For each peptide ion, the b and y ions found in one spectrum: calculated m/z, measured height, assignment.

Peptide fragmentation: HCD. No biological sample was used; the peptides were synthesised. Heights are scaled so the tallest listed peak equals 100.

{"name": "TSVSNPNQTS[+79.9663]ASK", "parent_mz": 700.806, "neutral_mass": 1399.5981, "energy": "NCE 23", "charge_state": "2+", "peakList": [[189.087, 3, "b2"], [234.145, 6, "y2"], [288.155, 9, "b3"], [375.187, 12, "b4"], [456.695, 3, "y8^2"], [489.230, 20, "b5"], [557.232, 5, "y10^2"], [573.228, 8, "y5"], [606.766, 19, "y11^2"], [650.282, 6, "y12^2"], [828.385, 3, "b8"], [912.382, 100, "y8"], [1026.425, 20, "y9"], [1113.457, 34, "y10"], [1212.526, 5, "y11"]]}

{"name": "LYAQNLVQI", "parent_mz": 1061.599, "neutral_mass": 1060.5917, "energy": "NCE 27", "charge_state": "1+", "peakList": [[260.160, 21, "y2"], [277.155, 17, "b2"], [348.192, 12, "b3"], [359.229, 6, "y3"], [472.313, 2, "y4"], [476.250, 19, "b4"], [590.293, 68, "b5"], [703.377, 100, "b6"], [802.446, 66, "b7"], [930.504, 27, "b8"]]}

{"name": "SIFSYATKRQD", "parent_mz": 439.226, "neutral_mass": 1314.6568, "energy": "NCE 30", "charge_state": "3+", "peakList": [[134.045, 4, "y1"], [201.123, 16, "b2"], [262.103, 1, "y2"], [324.177, 4, "y5^2"], [359.696, 9, "y6^2"], [418.204, 7, "y3"], [441.227, 31, "y7^2"], [484.743, 39, "y8^2"], [546.299, 9, "y4"], [558.278, 100, "y9^2"], [614.820, 2, "y10^2"], [647.347, 25, "y5"], [718.384, 34, "y6"], [881.448, 17, "y7"], [968.480, 9, "y8"]]}

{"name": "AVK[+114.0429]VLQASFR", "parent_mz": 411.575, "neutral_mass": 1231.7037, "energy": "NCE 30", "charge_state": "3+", "peakList": [[171.113, 15, "b2"], [175.119, 21, "y1"], [205.113, 2, "y3^2"], [207.129, 3, "b3^2"], [256.663, 1, "b4^2"], [322.187, 12, "y2"], [409.219, 48, "y3"], [413.251, 22, "b3"], [480.257, 100, "y4"], [512.319, 22, "b4"], [531.806, 6, "y8^2"], [608.315, 55, "y5"], [625.403, 10, "b5"], [721.399, 30, "y6"], [753.462, 2, "b6"], [820.468, 9, "y7"]]}

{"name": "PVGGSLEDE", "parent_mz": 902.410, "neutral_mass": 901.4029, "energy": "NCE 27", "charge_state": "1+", "peakList": [[148.060, 3, "y1"], [197.128, 15, "b2"], [254.150, 15, "b3"], [263.087, 5, "y2"], [311.171, 30, "b4"], [392.130, 20, "y3"], [398.203, 55, "b5"], [505.214, 10, "y4"], [511.287, 44, "b6"], [592.246, 8, "y5"], [640.330, 93, "b7"], [649.268, 10, "y6"], [706.289, 67, "y7"], [755.357, 100, "b8"], [805.357, 20, "y8"]]}

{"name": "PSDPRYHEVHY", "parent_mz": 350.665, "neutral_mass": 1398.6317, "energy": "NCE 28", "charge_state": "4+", "peakList": [[182.081, 18, "y1"], [185.092, 5, "b2"], [300.119, 55, "b3"], [319.140, 9, "y2"], [367.514, 100, "y8^3"], [418.208, 3, "y3"], [424.190, 1, "y6^2"], [491.723, 2, "b8^2"], [502.241, 3, "y7^2"], [547.251, 7, "y4"], [550.767, 2, "y8^2"]]}

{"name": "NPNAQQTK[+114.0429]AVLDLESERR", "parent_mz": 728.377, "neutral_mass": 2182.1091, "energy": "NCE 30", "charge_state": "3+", "peakList": [[166.114, 7, "y2^2"], [175.119, 9, "y1"], [212.103, 26, "b2"], [274.151, 5, "y4^2"], [326.146, 4, "b3"], [331.220, 6, "y2"], [395.214, 25, "y6^2"], [397.183, 8, "b4"], [452.728, 5, "y7^2"], [509.270, 5, "y8^2"], [525.242, 2, "b5"], [547.295, 3, "y4"], [558.804, 4, "y9^2"], [594.323, 16, "y10^2"], [715.392, 11, "y11^2"], [765.915, 32, "y12^2"], [789.421, 15, "y6"], [829.945, 44, "y13^2"], [862.434, 3, "b15^2"], [893.974, 58, "y14^2"], [904.448, 3, "y7"], [929.492, 100, "y15^2"], [986.514, 49, "y16^2"], [1035.040, 9, "y17^2"]]}

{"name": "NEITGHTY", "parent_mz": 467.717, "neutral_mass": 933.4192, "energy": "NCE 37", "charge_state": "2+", "peakList": [[182.081, 23, "y1"], [244.093, 100, "b2"], [283.129, 25, "y2"], [289.632, 4, "y5^2"], [357.177, 15, "b3"], [420.188, 46, "y3"], [477.209, 35, "y4"], [578.257, 59, "y5"], [691.341, 15, "y6"]]}

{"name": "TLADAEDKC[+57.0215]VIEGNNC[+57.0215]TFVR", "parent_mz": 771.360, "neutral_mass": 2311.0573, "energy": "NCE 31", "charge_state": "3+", "peakList": [[175.119, 25, "y1"], [215.139, 72, "b2"], [274.187, 11, "y2"], [286.176, 11, "b3"], [401.203, 7, "b4"], [421.256, 14, "y3"], [472.240, 2, "b5"], [502.721, 3, "b9^2"], [522.303, 16, "y4"], [552.255, 2, "b10^2"], [601.283, 5, "b6"], [682.334, 23, "y5"], [716.310, 7, "b7"], [796.377, 24, "y6"], [798.885, 11, "y13^2"], [844.405, 9, "b8"], [856.398, 8, "y14^2"], [910.420, 20, "y7"], [920.919, 7, "y15^2"], [956.438, 18, "y16^2"], [967.441, 92, "y8"], [1004.435, 27, "b9"], [1013.951, 16, "y17^2"], [1049.470, 65, "y18^2"], [1096.484, 100, "y9"], [1103.504, 34, "b10"], [1209.568, 48, "y10"], [1216.588, 9, "b11"], [1308.636, 16, "y11"], [1468.667, 21, "y12"], [1596.762, 2, "y13"]]}

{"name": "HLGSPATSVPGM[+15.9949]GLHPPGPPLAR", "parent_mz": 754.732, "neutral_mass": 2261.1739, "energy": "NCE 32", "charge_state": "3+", "peakList": [[175.119, 8, "y1"], [251.150, 48, "b2"], [308.172, 4, "b3"], [354.214, 5, "y7^2"], [395.204, 13, "b4"], [402.740, 23, "y8^2"], [471.269, 6, "y9^2"], [553.346, 4, "y5"], [563.294, 4, "b6"], [610.367, 5, "y6"], [664.341, 3, "b7"], [706.877, 24, "y14^2"], [707.420, 29, "y7"], [729.862, 5, "b15^2"], [751.373, 5, "b8"], [804.473, 100, "y8"], [850.442, 17, "b9"], [934.496, 7, "y19^2"], [941.532, 12, "y9"], [978.012, 2, "y20^2"], [1006.523, 10, "y21^2"], [1111.637, 5, "y11"], [1208.573, 4, "b13"], [1258.672, 3, "y12"], [1321.657, 5, "b14"], [1412.747, 14, "y14"]]}

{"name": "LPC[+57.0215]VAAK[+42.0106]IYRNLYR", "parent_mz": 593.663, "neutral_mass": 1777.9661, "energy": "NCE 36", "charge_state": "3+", "peakList": [[175.119, 9, "y1"], [211.144, 3, "b2"], [338.182, 1, "y2"], [371.175, 2, "b3"], [565.309, 2, "y4"], [584.335, 3, "y8^2"], [619.854, 10, "y9^2"], [655.372, 43, "y10^2"], [704.907, 55, "y11^2"], [784.922, 100, "y12^2"], [833.448, 25, "y13^2"]]}

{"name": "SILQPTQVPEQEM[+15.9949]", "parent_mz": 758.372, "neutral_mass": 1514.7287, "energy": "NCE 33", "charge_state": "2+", "peakList": [[166.053, 53, "y1"], [201.123, 39, "b2"], [295.096, 11, "y2"], [314.207, 16, "b3"], [423.154, 7, "y3"], [442.266, 7, "b4"], [649.250, 100, "y5"], [748.318, 13, "y6"], [768.425, 4, "b7"], [867.493, 9, "b8"], [1074.477, 6, "y9"]]}

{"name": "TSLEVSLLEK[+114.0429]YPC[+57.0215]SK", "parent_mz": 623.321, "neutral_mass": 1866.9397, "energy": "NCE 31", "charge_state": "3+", "peakList": [[147.113, 8, "y1"], [189.087, 36, "b2"], [234.145, 10, "y2"], [302.171, 5, "b3"], [394.175, 8, "y3"], [431.214, 10, "b4"], [448.718, 8, "y6^2"], [491.228, 100, "y4"], [513.240, 4, "y7^2"], [530.282, 3, "b5"], [569.782, 17, "y8^2"], [617.314, 6, "b6"], [626.324, 6, "y9^2"], [654.292, 54, "y5"], [669.840, 13, "y10^2"], [719.374, 16, "y11^2"], [783.895, 15, "y12^2"], [840.437, 13, "y13^2"], [883.953, 3, "y14^2"], [896.429, 30, "y6"], [1025.472, 40, "y7"], [1138.556, 26, "y8"], [1251.640, 5, "y9"], [1338.672, 10, "y10"], [1437.741, 2, "y11"]]}